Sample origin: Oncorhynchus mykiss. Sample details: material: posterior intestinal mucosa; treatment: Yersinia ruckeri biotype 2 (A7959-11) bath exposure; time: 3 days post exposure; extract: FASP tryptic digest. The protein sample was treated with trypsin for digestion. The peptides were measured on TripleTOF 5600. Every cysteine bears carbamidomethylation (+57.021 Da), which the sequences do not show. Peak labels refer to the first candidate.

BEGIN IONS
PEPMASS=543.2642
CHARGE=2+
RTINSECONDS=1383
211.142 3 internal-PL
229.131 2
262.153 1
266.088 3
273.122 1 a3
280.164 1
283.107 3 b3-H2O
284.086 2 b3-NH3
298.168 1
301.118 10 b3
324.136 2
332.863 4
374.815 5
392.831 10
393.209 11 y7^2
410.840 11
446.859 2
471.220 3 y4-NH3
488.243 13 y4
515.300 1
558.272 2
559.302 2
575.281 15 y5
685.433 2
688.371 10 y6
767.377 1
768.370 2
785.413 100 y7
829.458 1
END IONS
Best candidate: DGQPLSPSER (0.90)
Mods: none
Elemental formula: C44H72N14O18
Monoisotopic mass: 1084.5149 Da
Explained intensity: 75%
Bonds covered: 4 of 9
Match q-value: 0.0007
Precursor neutral mass: 1084.514 Da
Order not shown by the fragments: D1-Q3, P7-R10